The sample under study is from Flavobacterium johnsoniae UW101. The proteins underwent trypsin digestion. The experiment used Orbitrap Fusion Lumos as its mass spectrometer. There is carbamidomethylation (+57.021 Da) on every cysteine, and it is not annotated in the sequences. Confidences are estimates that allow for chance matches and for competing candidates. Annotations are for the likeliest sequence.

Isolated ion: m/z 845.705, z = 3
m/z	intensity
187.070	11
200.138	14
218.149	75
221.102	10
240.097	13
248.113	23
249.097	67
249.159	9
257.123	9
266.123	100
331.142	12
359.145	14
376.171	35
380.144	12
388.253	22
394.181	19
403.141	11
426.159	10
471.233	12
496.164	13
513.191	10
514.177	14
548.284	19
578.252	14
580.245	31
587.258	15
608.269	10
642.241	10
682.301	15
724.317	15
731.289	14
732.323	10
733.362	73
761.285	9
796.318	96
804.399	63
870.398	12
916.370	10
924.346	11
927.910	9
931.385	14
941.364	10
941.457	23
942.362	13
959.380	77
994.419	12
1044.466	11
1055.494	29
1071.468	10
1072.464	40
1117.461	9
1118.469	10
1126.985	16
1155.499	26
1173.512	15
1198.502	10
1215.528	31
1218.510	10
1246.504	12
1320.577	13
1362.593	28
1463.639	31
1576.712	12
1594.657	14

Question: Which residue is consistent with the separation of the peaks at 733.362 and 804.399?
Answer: Taking the difference yields 71.037, in agreement with alanine (A), residue mass 71.037.

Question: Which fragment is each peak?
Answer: 218.15 [y2], 388.25 [y4], 548.28 [y5], 733.36 [y7], 804.40 [y8], 941.46 [y9], 471.23 [y9++], 1055.49 [y10], 1215.53 [y11], 608.27 [y11++], 1362.59 [y12], 1463.64 [y13], 732.32 [y13++], 870.40 [y15++], 927.91 [y16++], 1071.47 [y19++], 266.12 [b2], 394.18 [b3], 580.25 [b5], 796.32 [b7], 959.38 [b8], 1072.46 [b9], 1173.51 [b10], 587.26 [b10++], 1320.58 [b11], 1594.66 [b13], 994.42 [b17++], 200.14 [y2-H2O], 1198.50 [y11-NH3], 1126.99 [y20-NH3++], 248.11 [b2-H2O], 249.10 [b2-NH3], 376.17 [b3-H2O], 941.36 [b8-H2O], 942.36 [b8-NH3], 1155.50 [b10-H2O], 578.25 [b10-H2O++], 931.39 [a8], 1044.47 [a9], 187.07 [GE internal], 257.12 [QQ internal], 331.14 [CGI internal], 380.14 [TDY internal], 403.14 [GETD internal]

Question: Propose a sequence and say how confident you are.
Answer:
* HQQGETDYLTFCNHAGQCGIAK: secure

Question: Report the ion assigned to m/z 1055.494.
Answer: m/z 1055.494 is assigned as y10, that is, the last 10 residues (NHAGQCGIAK), charge 1+.

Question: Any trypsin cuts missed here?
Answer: Zero.

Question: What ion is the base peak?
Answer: Ion: b2. m/z: 266.123. Corresponds to the first 2 residues (HQ), charge 1+.

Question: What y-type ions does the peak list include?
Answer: y2, y4, y5, y7, y8, y9, y10, y11, y12, y13, y15, y16 and y19.